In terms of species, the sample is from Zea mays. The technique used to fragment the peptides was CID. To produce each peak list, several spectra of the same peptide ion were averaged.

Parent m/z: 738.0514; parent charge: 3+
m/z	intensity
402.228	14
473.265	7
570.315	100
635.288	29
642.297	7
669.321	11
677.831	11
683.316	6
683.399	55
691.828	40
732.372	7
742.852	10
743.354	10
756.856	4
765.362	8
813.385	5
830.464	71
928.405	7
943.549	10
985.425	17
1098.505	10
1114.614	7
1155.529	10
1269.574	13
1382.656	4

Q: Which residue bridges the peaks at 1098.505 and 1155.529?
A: The gap amounts to 57.024; the matching residue is glycine (G) at residue mass 57.021.

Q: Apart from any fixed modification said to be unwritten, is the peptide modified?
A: Nope.

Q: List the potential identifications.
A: VADFVHGSDGIGNLFLPAPSAK
Posterior probability: 0.99
Also possible: none found

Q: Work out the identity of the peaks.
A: 570.315 y6+, 830.464 y8+, 683.399 y7+, 691.828 b14++, 635.288 b13++, 985.425 b10+, 402.228 y4+, 1269.574 b13+, 669.321 b6+, 1098.505 b11+, 1155.529 b12+, 943.549 y9+, 765.362 b15++, 732.372 p-NH3+++, 1114.614 y11+, 928.405 b9+, 473.265 y5+, 683.316 b14-NH3++, 813.385 b8+, 756.856 b15-NH3++, 1382.656 b14+